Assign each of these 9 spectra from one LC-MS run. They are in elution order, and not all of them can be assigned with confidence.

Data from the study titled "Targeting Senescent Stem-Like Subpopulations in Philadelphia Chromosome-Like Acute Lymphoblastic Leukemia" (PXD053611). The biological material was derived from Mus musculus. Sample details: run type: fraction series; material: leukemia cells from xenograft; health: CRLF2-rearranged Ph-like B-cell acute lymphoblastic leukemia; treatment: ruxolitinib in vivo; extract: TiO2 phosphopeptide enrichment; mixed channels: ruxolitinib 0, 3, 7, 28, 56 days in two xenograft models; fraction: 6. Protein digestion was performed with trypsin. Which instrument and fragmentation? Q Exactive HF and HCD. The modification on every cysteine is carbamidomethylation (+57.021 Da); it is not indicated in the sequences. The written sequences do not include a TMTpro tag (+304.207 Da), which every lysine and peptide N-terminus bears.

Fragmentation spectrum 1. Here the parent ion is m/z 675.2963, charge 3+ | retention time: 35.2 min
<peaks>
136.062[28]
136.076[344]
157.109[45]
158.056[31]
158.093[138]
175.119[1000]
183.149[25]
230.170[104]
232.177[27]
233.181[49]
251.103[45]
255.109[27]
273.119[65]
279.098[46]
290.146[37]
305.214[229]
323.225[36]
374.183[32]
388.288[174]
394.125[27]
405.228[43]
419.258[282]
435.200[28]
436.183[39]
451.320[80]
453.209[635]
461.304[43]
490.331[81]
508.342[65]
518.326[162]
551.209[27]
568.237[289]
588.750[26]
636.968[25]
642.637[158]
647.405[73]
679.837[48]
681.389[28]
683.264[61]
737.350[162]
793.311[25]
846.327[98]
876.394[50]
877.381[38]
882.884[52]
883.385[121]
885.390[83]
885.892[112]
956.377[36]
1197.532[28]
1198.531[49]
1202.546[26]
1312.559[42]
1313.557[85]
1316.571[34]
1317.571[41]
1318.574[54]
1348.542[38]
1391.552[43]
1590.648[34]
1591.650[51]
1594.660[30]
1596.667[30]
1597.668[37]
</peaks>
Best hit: NVYS[+79.9663]SSRYDDYDR
How sure: 0.90
Also possible: NVYSS[+79.9663]SRYDDYDR [0.05]
The fragments leave the site open.
Chemical formula: C77[13C]7H124N21[15N]2O33P; Theoretical neutral mass: 2022.8645 Da; Mass error: +1.3 ppm; Protein match: Serine/arginine-rich splicing factor 10 (Srsf10, Q9R0U0); Organism: Mus musculus; Order not shown by the fragments: S5-R7
Peak annotations (top candidate):
175.119	y1
290.146	y2
453.209	y3
568.237	y4
683.264	y5
846.327	y6
588.750	y9²⁺
419.258	b1
518.326	b2
681.389	b3
157.109	y1-H2O
158.093	y1-NH3
273.119	y2-NH3
435.200	y3-H2O
436.183	y3-NH3
551.209	y4-NH3
679.837	b9-H3PO4²⁺
737.350	b10-H3PO4²⁺
876.394	b12-H3PO4²⁺
490.331	a2
642.637	precursor-H3PO4³⁺
251.103	internal YD-CO
279.098	internal YD
394.125	internal YDD
136.076	Y immonium
305.214	tag ion

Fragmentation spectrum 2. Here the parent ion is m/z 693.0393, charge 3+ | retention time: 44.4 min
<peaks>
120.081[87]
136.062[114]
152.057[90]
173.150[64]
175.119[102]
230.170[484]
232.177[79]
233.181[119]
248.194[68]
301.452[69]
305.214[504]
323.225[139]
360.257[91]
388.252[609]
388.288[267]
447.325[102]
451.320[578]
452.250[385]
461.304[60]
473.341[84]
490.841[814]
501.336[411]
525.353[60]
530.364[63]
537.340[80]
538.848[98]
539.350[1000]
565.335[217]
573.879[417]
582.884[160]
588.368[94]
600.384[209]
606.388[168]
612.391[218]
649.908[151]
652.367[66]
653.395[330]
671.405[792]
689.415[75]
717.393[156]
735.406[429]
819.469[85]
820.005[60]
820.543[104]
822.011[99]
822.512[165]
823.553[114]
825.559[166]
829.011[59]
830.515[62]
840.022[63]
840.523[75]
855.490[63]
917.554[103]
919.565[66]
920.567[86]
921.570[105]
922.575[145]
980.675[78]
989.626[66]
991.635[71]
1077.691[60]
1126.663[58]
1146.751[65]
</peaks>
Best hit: M[+15.9949]IST[+79.9663]PS[+79.9663]PKK
How sure: 0.98
Also possible: n/a
Chemical formula: C67[13C]21H154N14[15N]6O29P2S; Theoretical neutral mass: 2076.0913 Da; Mass error: +2.3 ppm; Protein match: Nuclear cap-binding protein subunit 3 (Ncbp3, Q8BZR9); Organism: Mus musculus; Order not shown by the fragments: T4-S6, P7-K8
Peak annotations:
451.320	y1
980.675	y3
490.841	y3²⁺
452.250	b1
565.335	b2
652.367	b3
525.353	y4-H3PO4²⁺
1146.751	y5-H3PO4
573.879	y5-H3PO4²⁺
501.336	b2-CH4SO
588.368	b3-CH4SO
735.406	b4-H3PO4
537.340	a2
305.214	tag ion

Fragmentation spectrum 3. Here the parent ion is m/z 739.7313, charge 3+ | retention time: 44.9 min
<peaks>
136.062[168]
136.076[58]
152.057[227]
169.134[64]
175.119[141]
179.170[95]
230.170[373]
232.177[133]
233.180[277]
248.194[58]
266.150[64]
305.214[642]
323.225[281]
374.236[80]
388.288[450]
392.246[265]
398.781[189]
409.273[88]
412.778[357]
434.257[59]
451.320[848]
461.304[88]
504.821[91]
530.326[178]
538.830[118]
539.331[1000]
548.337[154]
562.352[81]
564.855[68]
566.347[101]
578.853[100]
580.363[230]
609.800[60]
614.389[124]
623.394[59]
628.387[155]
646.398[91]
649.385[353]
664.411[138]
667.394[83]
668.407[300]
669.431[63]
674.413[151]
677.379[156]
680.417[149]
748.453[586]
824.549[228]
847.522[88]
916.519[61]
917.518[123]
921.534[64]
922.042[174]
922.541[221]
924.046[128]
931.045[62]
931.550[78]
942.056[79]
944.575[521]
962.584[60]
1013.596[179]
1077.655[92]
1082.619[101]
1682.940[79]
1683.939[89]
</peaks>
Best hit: SKPSS[+79.9663]PVVS[+79.9663]EK
How sure: 0.98
Also possible: n/a
Chemical formula: C73[13C]21H162N16[15N]6O33P2; Theoretical neutral mass: 2216.1677 Da; Mass error: +2.0 ppm; Protein match: SAM and SH3 domain-containing protein 3 (Sash3, Q8K352); Organism: Mus musculus; Order not shown by the fragments: S5-S9
Peak annotations:
451.320	y1
580.363	y2
392.246	b1
824.549	b2
412.778	b2²⁺
461.304	b3²⁺
504.821	b4²⁺
562.352	y2-H2O
649.385	y3-H3PO4
748.453	y4-H3PO4
847.522	y5-H3PO4
944.575	y6-H3PO4
1077.655	b5-H3PO4
539.331	b5-H3PO4²⁺
677.379	b7-H2O²⁺
305.214	tag ion

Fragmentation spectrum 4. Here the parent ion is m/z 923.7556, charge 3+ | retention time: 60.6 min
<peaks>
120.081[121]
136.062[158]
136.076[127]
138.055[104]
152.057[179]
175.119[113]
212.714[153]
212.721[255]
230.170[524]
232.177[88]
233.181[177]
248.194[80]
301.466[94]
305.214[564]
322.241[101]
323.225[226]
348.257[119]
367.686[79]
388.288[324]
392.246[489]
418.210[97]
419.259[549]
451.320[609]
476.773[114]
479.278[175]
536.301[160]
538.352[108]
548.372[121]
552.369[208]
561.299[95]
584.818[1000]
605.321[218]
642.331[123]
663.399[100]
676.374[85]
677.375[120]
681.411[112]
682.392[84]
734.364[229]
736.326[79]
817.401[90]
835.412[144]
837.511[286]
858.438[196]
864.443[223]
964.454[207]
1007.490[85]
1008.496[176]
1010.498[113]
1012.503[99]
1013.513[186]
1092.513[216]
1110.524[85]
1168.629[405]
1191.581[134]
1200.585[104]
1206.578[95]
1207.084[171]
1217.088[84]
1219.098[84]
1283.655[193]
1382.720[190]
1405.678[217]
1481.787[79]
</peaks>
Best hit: SSGS[+79.9663]ETEQVVDFS[+79.9663]DRETK
How sure: 0.90
Also possible: SSGSET[+79.9663]EQVVDFS[+79.9663]DRETK [0.05]
The fragments leave the site open.
Chemical formula: C97[13C]14H181N25[15N]4O48P2; Theoretical neutral mass: 2768.2440 Da; Mass error: +0.3 ppm; Protein match: Histone acetyltransferase KAT7 (Kat7, Q5SVQ0); Organism: Mus musculus; Order not shown by the fragments: S4-S13
Peak annotations (top candidate):
451.320	y1
552.369	y2
681.411	y3
837.511	y4
419.259	y4²⁺
476.773	y5²⁺
392.246	b1
479.278	b2
536.301	b3
663.399	y3-H2O
1168.629	y7-H3PO4
584.818	y7-H3PO4²⁺
1283.655	y8-H3PO4
642.331	y8-H3PO4²⁺
1382.720	y9-H3PO4
1481.787	y10-H3PO4
605.321	b4-H3PO4
734.364	b5-H3PO4
835.412	b6-H3PO4
964.454	b7-H3PO4
1092.513	b8-H3PO4
1191.581	b9-H3PO4
1405.678	b11-H3PO4
120.081	F immonium
305.214	tag ion

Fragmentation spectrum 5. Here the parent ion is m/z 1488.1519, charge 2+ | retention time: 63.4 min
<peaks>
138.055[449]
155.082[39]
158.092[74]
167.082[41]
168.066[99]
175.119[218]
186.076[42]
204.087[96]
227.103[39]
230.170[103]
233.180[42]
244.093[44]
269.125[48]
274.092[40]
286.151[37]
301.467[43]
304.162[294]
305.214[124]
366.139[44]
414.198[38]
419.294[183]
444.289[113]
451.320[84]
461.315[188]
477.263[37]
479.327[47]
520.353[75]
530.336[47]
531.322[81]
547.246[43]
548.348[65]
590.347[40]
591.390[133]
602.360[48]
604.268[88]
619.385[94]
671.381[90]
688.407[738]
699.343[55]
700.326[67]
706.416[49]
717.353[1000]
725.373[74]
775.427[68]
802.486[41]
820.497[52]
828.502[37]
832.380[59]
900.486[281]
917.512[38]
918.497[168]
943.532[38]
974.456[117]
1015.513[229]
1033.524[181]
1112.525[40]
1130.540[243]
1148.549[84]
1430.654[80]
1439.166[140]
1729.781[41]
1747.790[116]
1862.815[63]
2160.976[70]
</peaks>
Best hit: RSASPDDDLGS[+79.9663]SNWEAADLGNEER
How sure: 0.45
Also possible: RSASPDDDLGSS[+79.9663]NWEAADLGNEER [0.45]; RSAS[+79.9663]PDDDLGSSNWEAADLGNEER [0.05]
The fragments leave the site open.
Protein match: Small acidic protein (Smap, Q9R0P4); Organism: Mus musculus
Peak annotations (top candidate):
175.119	y1
304.162	y2
547.246	y4
604.268	y5
717.353	y6
832.380	y7
974.456	y9
461.315	b1
548.348	b2
619.385	b3
706.416	b4
918.497	b6
1033.524	b7
1148.549	b8
158.092	y1-NH3
286.151	y2-H2O
699.343	y6-H2O
700.326	y6-NH3
1729.781	y16-H3PO4
530.336	b2-H2O
531.322	b2-NH3
602.360	b3-NH3
688.407	b4-H2O
900.486	b6-H2O
1015.513	b7-H2O
1130.540	b8-H2O
2160.976	b18-H3PO4
520.353	a2
591.390	a3
1439.166	precursor-H3PO4²⁺
244.093	internal NE
414.198	internal LGNE
305.214	tag ion

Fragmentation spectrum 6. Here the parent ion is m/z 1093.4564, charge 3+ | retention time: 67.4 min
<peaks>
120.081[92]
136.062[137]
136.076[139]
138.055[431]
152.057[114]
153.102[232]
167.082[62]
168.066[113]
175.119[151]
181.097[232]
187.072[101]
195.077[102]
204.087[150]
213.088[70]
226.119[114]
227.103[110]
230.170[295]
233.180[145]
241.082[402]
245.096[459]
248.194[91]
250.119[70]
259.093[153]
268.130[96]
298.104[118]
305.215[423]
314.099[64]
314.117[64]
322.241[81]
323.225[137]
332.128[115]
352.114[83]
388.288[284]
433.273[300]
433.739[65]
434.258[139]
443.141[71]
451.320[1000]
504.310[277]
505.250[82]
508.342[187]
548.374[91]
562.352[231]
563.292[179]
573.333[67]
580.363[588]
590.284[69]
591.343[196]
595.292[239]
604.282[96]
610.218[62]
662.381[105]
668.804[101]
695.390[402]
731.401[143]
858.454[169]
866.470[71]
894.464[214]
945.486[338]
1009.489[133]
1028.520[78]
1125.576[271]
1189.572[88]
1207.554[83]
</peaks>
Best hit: QASAS[+79.9663]YDS[+79.9663]EEEEEGLPM[+15.9949]SYDEK
How sure: 0.99
Also possible: n/a
Chemical formula: C119[13C]14H204N26[15N]4O59P2S; Theoretical neutral mass: 3277.3432 Da; Mass error: +1.3 ppm; Protein match: Bromodomain-containing protein 3 (Brd3, Q8K2F0); Organism: Mus musculus; Order not shown by the fragments: S5-L15, P16-M17
Peak annotations:
451.320	y1
580.363	y2
695.390	y3
858.454	y4
945.486	y5
1189.572	y7
595.292	y7²⁺
433.273	b1
504.310	b2
591.343	b3
662.381	b4
562.352	y2-H2O
1028.520	y6-CH4SO
1125.576	y7-CH4SO
563.292	y7-CH4SO²⁺
573.333	b3-H2O
731.401	b5-H3PO4
894.464	b6-H3PO4
1009.489	b7-H3PO4
187.072	internal EG
241.082	internal EE-H2O
245.096	internal PM[+15.9949]
259.093	internal EE
314.117	internal PM[+15.9949]S-H2O
332.128	internal PM[+15.9949]S
610.218	internal PM[+15.9949]SYD
136.076	Y immonium
305.215	tag ion

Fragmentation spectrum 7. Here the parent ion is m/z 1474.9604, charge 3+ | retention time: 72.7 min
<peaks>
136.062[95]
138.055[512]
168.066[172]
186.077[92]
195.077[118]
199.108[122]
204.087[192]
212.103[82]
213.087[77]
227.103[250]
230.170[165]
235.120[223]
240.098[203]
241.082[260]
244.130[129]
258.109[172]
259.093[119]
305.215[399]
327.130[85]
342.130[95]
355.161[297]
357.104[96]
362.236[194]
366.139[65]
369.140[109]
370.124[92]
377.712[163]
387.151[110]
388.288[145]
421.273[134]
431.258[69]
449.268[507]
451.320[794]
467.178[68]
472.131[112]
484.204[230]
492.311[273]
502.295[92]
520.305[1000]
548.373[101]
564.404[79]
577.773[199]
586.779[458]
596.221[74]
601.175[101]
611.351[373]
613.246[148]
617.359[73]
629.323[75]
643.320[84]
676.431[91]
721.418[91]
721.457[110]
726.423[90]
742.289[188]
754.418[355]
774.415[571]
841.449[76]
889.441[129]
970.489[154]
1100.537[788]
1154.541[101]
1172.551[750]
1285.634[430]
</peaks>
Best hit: GSAPHSESDIPEQEEEILGS[+79.9663]DDDEQEDPNDYCK
How sure: 0.90
Also possible: n/a
Chemical formula: C167[13C]14H275N42[15N]4O78PS; Theoretical neutral mass: 4421.8776 Da; Mass error: -4.1 ppm; Protein match: SRSF protein kinase 1 (Srpk1, O70551); Organism: Mus musculus; Order not shown by the fragments: S8-D9, P11-D27, P28-N29
Peak annotations:
451.320	y1
611.351	y2
774.415	y3
889.441	y4
1100.537	y6
362.236	b1
449.268	b2
520.305	b3
617.359	b4
754.418	b5
377.712	b5²⁺
841.449	b6
970.489	b7
1172.551	b9
586.779	b9²⁺
1285.634	b10
643.320	b10²⁺
431.258	b2-H2O
502.295	b3-H2O
1154.541	b9-H2O
577.773	b9-H2O²⁺
421.273	a2
492.311	a3
726.423	a5
199.108	internal PE-CO
212.103	internal PN
213.087	internal DP
227.103	internal PE
235.120	internal PH
240.098	internal EQ-H2O
241.082	internal EE-H2O
258.109	internal EQ
259.093	internal EE
327.130	internal DPN
342.130	internal EDP
355.161	internal PEQ
369.140	internal EQE-H2O
387.151	internal EQE
484.204	internal PEQE
613.246	internal PEQEE
742.289	internal PEQEEE
305.215	tag ion

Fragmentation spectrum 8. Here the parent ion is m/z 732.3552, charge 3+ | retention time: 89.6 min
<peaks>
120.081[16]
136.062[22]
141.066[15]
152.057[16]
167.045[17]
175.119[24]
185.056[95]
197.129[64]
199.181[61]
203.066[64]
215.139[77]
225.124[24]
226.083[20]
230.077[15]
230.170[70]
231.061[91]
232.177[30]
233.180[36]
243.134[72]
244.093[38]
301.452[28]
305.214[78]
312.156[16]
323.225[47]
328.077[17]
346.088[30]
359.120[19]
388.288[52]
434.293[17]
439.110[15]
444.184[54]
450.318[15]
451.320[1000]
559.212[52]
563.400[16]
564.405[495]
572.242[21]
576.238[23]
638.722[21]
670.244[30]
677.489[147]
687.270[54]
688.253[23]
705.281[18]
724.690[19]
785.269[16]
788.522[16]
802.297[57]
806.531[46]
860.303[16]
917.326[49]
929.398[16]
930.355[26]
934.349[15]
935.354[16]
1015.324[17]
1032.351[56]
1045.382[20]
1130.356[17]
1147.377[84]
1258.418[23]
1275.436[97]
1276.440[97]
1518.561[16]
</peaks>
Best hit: LLLTRFVFCS[+79.9663]AT[+79.9663]M[+15.9949]R
How sure: 0.35
Also possible: T[+79.9663]SCHRWICREHLR [0.10]
More than one sequence is compatible with the scan.
Peak annotations (top candidate):
175.119	y1
1147.377	y8
451.320	b5²⁺
1130.356	y8-NH3
1276.440	y9-H2O
638.722	y9-H2O²⁺
120.081	F immonium
305.214	tag ion

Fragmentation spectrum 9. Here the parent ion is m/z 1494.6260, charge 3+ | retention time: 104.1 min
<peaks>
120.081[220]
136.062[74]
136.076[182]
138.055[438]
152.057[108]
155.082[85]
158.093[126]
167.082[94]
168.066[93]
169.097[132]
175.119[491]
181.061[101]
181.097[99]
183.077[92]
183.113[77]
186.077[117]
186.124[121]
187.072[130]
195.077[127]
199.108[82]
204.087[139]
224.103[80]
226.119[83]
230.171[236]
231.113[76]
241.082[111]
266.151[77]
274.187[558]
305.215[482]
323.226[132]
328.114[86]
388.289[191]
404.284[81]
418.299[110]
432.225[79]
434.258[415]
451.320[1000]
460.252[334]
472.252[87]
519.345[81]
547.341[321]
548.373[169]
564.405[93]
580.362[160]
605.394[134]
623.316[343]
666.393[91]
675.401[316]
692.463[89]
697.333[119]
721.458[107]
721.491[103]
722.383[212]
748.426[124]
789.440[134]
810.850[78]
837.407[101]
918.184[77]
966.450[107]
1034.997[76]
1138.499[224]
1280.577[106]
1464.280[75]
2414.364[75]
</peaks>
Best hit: EIQNM[+15.9949]DDNIDETY[+79.9663]GVNVQFESDEEEGDEDVYGEVR
How sure: 0.40
Also possible: EIQNM[+15.9949]DDNIDETYGVNVQFES[+79.9663]DEEEGDEDVYGEVR [0.25]; EIQNM[+15.9949]DDNIDET[+79.9663]YGVNVQFESDEEEGDEDVYGEVR [0.20]
The fragments leave the site open.
Protein match: U5 small nuclear ribonucleoprotein 200 kDa helicase (Snrnp200, Q6P4T2); Organism: Mus musculus
Peak annotations (top candidate):
175.119	y1
274.187	y2
460.252	y4
623.316	y5
722.383	y6
837.407	y7
966.450	y8
1138.499	y10
434.258	b1
547.341	b2
675.401	b3
789.440	b4
1280.577	b8
158.093	y1-NH3
519.345	a2
120.081	F immonium
136.076	Y immonium
305.215	tag ion